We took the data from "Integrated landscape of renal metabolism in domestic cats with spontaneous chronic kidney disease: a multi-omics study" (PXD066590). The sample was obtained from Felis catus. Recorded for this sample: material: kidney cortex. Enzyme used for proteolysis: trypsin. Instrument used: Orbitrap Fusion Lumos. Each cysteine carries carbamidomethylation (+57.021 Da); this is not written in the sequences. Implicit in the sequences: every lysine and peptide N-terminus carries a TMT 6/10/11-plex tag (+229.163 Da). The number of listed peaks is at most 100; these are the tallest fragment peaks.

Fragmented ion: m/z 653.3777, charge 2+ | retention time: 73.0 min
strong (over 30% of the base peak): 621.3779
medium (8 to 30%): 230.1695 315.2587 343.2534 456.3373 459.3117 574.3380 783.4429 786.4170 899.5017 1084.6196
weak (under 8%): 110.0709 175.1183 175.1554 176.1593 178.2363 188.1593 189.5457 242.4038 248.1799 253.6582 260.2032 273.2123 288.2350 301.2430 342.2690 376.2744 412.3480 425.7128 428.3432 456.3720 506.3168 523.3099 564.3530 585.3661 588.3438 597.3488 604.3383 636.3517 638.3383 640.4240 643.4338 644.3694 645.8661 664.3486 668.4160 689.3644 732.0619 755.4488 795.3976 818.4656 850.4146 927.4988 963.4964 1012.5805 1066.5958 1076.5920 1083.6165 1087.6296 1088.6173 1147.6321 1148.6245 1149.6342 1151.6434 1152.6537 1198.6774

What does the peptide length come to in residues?
7 residues in total.

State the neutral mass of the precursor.
By the relation M = (m/z − 1.00728) × 2, M is 1304.741 Da.

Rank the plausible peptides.
LLPDDM[+15.9949]K (almost certain, 99%)

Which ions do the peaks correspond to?
  230.1695 whole tag
  315.2587 a1
  343.2534 b1
  376.2744 y1
  425.7128 y5^2
  428.3432 a2
  456.3373 b2
  459.3117 y2-CH4SO
  523.3099 y2
  574.3380 y3-CH4SO
  621.3779 precursor-CH4SO^2
  638.3383 y3
  640.4240 a4
  644.3694 precursor-H2O^2
  668.4160 b4
  689.3644 y4-CH4SO
  755.4488 a5
  783.4429 b5
  786.4170 y5-CH4SO
  850.4146 y5
  899.5017 y6-CH4SO
  963.4964 y6

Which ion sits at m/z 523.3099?
It is y2 at m/z 523.3099: the last 2 residues (MK), charge 1+.